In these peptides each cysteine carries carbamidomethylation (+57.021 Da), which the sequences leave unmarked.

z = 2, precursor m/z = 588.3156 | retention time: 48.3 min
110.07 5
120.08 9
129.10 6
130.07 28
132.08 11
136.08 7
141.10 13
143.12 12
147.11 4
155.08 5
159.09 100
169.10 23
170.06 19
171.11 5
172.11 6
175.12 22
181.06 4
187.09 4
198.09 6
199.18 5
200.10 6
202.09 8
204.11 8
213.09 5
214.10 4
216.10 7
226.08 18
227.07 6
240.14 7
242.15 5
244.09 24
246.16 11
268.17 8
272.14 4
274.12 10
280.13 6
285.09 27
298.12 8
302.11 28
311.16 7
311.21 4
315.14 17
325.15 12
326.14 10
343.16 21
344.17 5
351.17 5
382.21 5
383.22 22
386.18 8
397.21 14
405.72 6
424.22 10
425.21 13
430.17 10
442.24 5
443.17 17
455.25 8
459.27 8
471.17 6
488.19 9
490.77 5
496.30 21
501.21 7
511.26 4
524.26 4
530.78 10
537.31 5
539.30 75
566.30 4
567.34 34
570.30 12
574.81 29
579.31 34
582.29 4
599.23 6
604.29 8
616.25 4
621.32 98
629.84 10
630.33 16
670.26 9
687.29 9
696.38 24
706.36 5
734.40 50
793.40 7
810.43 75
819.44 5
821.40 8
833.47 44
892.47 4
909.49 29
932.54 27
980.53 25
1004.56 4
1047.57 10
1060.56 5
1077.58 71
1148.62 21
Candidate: QDVVLPYWR
Probability: 99%
Competing matches: none
Molecular formula: C56H82N14O14
Explained intensity: 35%
Cleavages seen: 7 of 8
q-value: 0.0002
Observed mass: 1174.617 Da
Ions assigned:
- 136.08: Imm-Y
- 159.09: Imm-W
- 175.12: y1
- 216.10: a2
- 226.08: b2-18
- 227.07: b2-17
- 244.09: b2
- 311.16: y4^2
- 325.15: b3-18
- 326.14: b3-17
- 343.16: b3
- 344.17: y2-17
- 424.22: b4-18
- 425.21: b4-17
- 442.24: b4
- 524.26: y3
- 537.31: b5-18
- 579.31: precursor-18^2
- 604.29: y4-17
- 621.32: y4
- 734.40: y5
- 833.47: y6
- 932.54: y7
- 1047.57: y8
Likely also present: WDWQAPAVNEALHAR [z=3] - y2 246.16, b2 302.11, y3 383.22, b3 488.19, y4 496.30, y5 567.34, b4 616.25, b5 687.29, y6 696.38, y7 810.43, y8 909.49, y9 980.53, y10 1077.58, y11 1148.62

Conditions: The digestion used trypsin. Spectra from Orbitrap Fusion Lumos, fragmentation method HCD.